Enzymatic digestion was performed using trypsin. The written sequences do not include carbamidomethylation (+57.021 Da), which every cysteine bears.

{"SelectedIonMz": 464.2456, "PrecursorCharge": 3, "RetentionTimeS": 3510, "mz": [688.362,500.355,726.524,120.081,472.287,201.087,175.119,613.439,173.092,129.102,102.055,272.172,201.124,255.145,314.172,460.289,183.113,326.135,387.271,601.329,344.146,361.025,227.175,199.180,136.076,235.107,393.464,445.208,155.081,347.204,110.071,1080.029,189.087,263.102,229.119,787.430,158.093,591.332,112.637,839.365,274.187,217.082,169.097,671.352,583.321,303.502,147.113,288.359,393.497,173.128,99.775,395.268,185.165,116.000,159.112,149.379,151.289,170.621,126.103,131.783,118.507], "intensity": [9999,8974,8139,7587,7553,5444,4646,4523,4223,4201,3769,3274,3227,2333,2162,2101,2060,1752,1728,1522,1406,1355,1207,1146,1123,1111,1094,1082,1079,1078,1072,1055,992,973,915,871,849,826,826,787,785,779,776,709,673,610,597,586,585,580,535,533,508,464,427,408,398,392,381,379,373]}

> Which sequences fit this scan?
1) EVDFIVSESLPR 99%

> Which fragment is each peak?
* 175.119 = y(1)
* 272.172 = y(2)
* 472.287 = y(4)
* 601.329 = y(5)
* 688.362 = y(6)
* 787.430 = y(7)
* 229.119 = b(2)
* 344.146 = b(3)
* 158.093 = y(1)-NH3
* 255.145 = y(2)-NH3
* 583.321 = y(5)-H2O
* 326.135 = b(3)-H2O
* 102.055 = a(1)
* 201.124 = a(2)
* 189.087 = SE-CO internal
* 217.082 = SE internal
* 235.107 = DF-CO internal
* 263.102 = DF internal
* 120.081 = immonium F

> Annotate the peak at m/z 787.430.
The identity of the m/z 787.430 peak is y(7): the last 7 residues (VSESLPR), charge 1+.